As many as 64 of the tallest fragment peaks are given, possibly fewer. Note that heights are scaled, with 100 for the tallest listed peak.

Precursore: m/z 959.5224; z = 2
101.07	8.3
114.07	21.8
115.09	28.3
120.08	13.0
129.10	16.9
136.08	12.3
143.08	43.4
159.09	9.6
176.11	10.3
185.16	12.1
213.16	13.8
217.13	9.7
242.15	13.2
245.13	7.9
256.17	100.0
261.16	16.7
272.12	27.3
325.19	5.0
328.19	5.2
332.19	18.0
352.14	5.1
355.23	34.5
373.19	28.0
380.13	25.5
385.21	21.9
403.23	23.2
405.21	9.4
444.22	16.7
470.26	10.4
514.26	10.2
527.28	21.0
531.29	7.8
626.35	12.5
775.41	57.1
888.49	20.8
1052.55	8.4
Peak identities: y3 (261.16), y4 (332.19), y5 (403.23), y6 (531.29), y8 (775.41), y9 (888.49), b1 (143.08), b2 (256.17), b3 (355.23), b4 (470.26), b5 (527.28), b6 (626.35), y1-H2O (129.10), y6-NH3 (514.26), a1 (115.09), int LV-CO (185.16), int LV (213.16), int PF-CO (217.13), int LQ (242.15), int PF (245.13), int VDG (272.12), int LVD (328.19), int PFQ (373.19), int LVDG (385.21), int LQY (405.21), int PFQA (444.22), Q immonium (101.07), F immonium (120.08), Y immonium (136.08)
Rank 1: (carb)-VLVDGVLQYLPFQAAGGK - 0.90
PTMs: carbamylation on the N-terminus; Calculated mass: 1917.0360 Da; Precursor error: -3.0 ppm; Matched intensity: 88%; Bonds covered: 12 of 17; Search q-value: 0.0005; Protein match: Fc gamma binding protein (Fcgbp, A0A8I5ZQD3); Residues: 601-618; Taxon: Rattus norvegicus; Precursor neutral mass: 1917.030 Da

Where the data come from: The sample analysed here came from Rattus norvegicus. Sample conditions: method: nanoLC-MS/MS, data-dependent acquisition, label-free. Cleaved with trypsin.